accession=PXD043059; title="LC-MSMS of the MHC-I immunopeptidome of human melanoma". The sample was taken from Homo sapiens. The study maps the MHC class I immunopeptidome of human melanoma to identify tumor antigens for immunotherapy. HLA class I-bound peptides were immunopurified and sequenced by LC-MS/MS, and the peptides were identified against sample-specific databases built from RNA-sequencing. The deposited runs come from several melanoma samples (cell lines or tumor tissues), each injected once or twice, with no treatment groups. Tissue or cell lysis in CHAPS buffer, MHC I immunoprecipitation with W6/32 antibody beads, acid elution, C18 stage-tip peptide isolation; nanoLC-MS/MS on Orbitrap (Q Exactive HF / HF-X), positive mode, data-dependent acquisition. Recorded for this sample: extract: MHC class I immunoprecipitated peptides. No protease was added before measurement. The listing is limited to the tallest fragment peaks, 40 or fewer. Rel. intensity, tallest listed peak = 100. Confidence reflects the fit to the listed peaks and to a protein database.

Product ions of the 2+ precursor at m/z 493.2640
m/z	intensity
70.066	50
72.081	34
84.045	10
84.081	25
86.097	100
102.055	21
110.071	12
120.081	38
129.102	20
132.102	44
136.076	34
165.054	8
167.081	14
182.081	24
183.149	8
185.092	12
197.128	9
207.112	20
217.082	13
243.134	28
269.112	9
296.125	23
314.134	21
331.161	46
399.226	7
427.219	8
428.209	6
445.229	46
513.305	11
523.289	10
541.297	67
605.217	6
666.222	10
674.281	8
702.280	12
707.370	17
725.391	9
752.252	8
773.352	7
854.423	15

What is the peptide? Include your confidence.
1) KSDPIPSEL 0.99

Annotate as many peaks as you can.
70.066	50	imm(P)
72.081	34	?
84.045	10	imm(E-18)
84.081	25	imm(K-17)
86.097	100	imm(L/I)
102.055	21	imm(E)
110.071	12	?
120.081	38	?
129.102	20	?
132.102	44	y1
136.076	34	?
165.054	8	?
167.081	14	internal-PS-18
182.081	24	?
183.149	8	?
185.092	12	internal-PS
197.128	9	?
207.112	20	?
217.082	13	internal-SE
243.134	28	y2-18
269.112	9	?
296.125	23	?
314.134	21	b3-17
331.161	46	b3
399.226	7	?
427.219	8	y4-18
428.209	6	b4
445.229	46	y4
513.305	11	a5
523.289	10	b5-18
541.297	67	b5
605.217	6	?
666.222	10	?
674.281	8	?
702.280	12	?
707.370	17	b7-18
725.391	9	?
752.252	8	?
773.352	7	?
854.423	15	b8

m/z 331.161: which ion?
That's b3 at m/z 331.161, in other words the first 3 residues (KSD), charge 1+.